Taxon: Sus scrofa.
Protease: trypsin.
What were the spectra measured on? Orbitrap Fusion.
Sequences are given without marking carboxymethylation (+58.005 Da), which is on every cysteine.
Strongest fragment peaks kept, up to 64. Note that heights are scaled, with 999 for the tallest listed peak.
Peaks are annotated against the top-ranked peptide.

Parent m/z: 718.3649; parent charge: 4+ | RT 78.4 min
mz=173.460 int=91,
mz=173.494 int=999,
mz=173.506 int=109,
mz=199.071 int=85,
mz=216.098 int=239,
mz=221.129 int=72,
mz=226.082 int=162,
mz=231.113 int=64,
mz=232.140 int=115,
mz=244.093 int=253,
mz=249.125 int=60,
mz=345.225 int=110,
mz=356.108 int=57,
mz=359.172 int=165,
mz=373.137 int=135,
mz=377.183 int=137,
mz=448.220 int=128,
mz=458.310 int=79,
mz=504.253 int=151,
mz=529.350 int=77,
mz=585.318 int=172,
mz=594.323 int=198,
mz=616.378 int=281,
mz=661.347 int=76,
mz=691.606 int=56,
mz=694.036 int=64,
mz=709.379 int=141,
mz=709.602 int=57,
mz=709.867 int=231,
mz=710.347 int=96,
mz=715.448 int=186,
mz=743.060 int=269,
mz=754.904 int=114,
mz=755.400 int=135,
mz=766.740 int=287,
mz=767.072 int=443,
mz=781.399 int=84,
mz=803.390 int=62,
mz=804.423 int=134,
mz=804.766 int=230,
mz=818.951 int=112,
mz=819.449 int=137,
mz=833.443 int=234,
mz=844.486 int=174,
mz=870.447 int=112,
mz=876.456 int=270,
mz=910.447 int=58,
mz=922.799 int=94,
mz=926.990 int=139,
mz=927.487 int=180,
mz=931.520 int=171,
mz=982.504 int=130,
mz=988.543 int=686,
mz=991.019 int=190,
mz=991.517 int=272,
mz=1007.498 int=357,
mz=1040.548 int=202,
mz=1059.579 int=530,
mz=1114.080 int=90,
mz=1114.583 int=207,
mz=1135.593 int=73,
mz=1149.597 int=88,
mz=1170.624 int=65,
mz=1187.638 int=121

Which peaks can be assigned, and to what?
216.10: a2
226.08: b2-H2O
244.09: b2
356.11: b3-NH3
373.14: b3
504.25: y8^2
694.04: y17^3
743.06: y18^3
754.90: y12^2
755.40: y12^2 13C
766.74: y19^3
767.07: y19^3 13C
781.40: y6
804.42: y20^3
818.95: y13^2
819.45: y13^2 13C
833.44: y21^3
876.46: y14^2
910.45: y7
926.99: y15^2
927.49: y15^2 13C
982.50: y16-NH3^2
991.02: y16^2
991.52: y16^2 13C
1007.50: y8
1040.55: y17^2
1114.08: y18^2
1114.58: y18^2 13C
1135.59: y9
1149.60: y19^2

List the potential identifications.
NEESLAFVQTDKPIYKPEQTVMFR - 0.99

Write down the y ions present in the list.
y6, y7, y8, y9, y12, y13, y14, y15, y16, y17, y18, y19, y20 and y21.

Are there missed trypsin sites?
No missed cleavages.

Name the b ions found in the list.
b2 and b3.